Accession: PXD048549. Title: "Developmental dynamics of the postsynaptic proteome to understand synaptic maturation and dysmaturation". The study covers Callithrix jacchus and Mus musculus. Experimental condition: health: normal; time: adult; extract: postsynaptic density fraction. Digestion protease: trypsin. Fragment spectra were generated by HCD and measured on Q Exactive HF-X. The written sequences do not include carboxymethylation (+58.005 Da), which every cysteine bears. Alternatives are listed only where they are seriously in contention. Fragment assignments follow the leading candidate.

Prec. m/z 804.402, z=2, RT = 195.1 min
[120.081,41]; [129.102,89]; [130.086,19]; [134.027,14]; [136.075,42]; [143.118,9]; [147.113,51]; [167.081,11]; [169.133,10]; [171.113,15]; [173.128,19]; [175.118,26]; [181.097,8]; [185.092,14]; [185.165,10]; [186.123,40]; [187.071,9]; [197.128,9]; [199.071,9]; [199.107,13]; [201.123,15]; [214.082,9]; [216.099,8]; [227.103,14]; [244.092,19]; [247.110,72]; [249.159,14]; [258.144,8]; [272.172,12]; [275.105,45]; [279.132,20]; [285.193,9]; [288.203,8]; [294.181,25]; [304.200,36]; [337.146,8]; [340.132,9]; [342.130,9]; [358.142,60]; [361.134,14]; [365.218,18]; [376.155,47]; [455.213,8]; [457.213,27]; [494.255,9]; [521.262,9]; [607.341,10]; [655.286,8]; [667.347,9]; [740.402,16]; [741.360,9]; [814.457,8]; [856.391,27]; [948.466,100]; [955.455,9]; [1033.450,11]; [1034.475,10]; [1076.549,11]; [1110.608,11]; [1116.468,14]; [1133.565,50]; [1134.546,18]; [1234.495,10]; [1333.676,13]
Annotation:
948.466 y8
129.102 y1-H2O
247.110 a2
358.142 b3-H2O
147.113 y1
1133.565 y10
376.155 b3
275.105 b2
120.081 imm. F
186.123 internal GK
457.213 b4-H2O
294.181 y2
173.128 internal TV-CO
130.086 y1-NH3
365.218 y3
201.123 internal TV
134.027 a1
227.103 internal PE
1333.676 y12
199.107 internal PE-CO
1076.549 y9
607.341 y5
285.193 internal VGK
667.347 y12^2
494.255 y4
342.130 internal PED
655.286 internal PEDIEA
258.144 internal TVG
455.213 internal PEDI
Match: CITVGKPEDIEAFK (confidence 0.99)
Chemical formula: C71H114N16O24S; Calculated mass: 1606.7913 Da; Backbone bonds with an ion: 10 of 13; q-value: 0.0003; Taxon: Callithrix jacchus; Observed mass: 1606.789 Da; Order not shown by the fragments: C1-I2, P7-D9